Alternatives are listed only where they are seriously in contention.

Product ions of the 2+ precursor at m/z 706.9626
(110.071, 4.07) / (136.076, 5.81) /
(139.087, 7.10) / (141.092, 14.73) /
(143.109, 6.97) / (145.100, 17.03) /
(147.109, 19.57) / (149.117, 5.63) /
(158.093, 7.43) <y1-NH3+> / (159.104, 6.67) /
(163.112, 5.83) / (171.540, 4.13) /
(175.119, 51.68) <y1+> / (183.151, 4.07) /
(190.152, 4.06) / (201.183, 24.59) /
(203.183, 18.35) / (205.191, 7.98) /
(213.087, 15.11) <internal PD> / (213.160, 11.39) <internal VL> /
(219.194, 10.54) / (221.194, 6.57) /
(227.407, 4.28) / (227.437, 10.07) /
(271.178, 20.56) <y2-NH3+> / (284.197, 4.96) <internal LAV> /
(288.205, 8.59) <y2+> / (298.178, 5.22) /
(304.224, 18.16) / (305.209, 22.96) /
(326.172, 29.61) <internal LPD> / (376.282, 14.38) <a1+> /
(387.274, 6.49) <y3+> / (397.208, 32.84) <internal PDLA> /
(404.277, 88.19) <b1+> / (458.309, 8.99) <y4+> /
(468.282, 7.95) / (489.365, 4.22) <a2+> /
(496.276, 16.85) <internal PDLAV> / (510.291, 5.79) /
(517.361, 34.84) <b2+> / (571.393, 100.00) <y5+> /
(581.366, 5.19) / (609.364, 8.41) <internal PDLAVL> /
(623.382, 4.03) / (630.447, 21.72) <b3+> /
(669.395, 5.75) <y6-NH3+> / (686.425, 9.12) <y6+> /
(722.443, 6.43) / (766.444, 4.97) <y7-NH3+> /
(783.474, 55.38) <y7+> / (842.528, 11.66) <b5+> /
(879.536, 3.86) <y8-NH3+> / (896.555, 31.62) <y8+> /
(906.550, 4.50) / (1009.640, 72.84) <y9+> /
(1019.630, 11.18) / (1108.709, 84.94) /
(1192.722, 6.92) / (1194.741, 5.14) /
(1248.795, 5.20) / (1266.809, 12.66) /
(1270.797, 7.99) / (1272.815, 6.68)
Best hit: [iTRAQ8plex]-VILPDLAVLR
Estimated confidence: firm, 99%
Other contenders: none in contention
Mods: an iTRAQ 8-plex tag on the N-terminus
Explained intensity: 62%
Bonds covered: 9 of 9
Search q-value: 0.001
Measured neutral mass: 1411.911 Da

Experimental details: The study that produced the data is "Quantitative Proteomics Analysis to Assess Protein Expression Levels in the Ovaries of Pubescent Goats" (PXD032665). The origin of the sample is Capra hircus. Recorded for this sample: strain: Anhui white goat; material: ovary; itraq mix: prepubertal and pubertal ovaries. The digest was prepared with trypsin. The instrument was Q Exactive HF.